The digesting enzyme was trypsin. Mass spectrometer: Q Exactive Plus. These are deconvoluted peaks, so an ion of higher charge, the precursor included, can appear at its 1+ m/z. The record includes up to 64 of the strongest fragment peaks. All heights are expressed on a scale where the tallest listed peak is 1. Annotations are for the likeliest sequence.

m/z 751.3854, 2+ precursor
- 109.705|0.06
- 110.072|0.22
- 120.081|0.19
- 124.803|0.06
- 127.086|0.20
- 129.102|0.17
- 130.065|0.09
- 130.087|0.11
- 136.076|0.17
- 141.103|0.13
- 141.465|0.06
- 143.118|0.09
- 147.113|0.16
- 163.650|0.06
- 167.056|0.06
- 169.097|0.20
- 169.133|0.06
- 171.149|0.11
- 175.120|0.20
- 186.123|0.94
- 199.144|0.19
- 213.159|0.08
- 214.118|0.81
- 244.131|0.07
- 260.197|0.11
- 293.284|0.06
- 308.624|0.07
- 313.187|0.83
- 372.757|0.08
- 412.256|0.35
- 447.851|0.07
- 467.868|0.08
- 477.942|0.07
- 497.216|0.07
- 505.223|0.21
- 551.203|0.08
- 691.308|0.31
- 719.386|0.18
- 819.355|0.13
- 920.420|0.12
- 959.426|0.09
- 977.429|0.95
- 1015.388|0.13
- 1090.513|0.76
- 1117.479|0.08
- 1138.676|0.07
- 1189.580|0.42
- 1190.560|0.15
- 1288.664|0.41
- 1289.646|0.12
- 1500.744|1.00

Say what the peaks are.
  147.113 y(1) +K
  505.223 y(5)
  691.308 y(6) +W
  819.355 y(7) +Q
  920.420 y(8) +T
  977.429 y(9) +G
  1090.513 y(10) +L
  1189.580 y(11) +V
  1288.664 y(12) +V
  214.118 b(2) +NV
  313.187 b(3) +V
  412.256 b(4) +V
  129.102 y(1)-H2O
  130.087 y(1)-NH3
  959.426 y(9)-H2O
  186.123 a(2)
  171.149 internal VV-CO
  199.144 internal VV
  213.159 internal VL

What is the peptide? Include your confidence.
NVVVLGTQWGDEGK
Posterior probability: 99%